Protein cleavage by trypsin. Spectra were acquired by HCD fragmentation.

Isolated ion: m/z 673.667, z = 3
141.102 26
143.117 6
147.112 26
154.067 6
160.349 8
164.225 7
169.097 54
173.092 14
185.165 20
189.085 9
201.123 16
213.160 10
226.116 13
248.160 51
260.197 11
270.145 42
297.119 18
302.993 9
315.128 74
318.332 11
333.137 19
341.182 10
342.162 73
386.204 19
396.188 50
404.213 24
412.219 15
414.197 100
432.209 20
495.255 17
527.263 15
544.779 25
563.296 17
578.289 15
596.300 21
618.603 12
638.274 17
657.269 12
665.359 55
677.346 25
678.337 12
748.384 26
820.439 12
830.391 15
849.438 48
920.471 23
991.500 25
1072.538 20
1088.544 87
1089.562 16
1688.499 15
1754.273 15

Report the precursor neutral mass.
That works out to 2017.979 Da: (m/z − 1.00728) × 3.

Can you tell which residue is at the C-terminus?
Lysine, i.e. K.

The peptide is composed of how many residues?
Number of residues: 21.

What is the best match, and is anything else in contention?
  PATAATTSETPAATANTVDTK (confidence 99%)

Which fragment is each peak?
147.112 [y1], 248.160 [y2], 563.296 [y5], 677.346 [y6], 748.384 [y7], 849.438 [y8], 920.471 [y9], 991.500 [y10], 1088.544 [y11], 544.779 [y11(2+)], 169.097 [b2], 270.145 [b3], 341.182 [b4], 412.219 [b5], 830.391 [b9], 173.092 [y3-H2O(2+)], 495.255 [b6-H2O], 596.300 [b7-H2O], 141.102 [a2], 189.085 [int(TS)], 201.123 [int(TV)], 386.204 [int(ANTV)]

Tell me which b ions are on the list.
b2, b3, b4, b5 and b9.

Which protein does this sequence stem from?
Membrane protein insertase YidC (yidC, Q6MGL3, Bdellovibrio bacteriovorus), residues 53 to 73.

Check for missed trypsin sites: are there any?
Zero.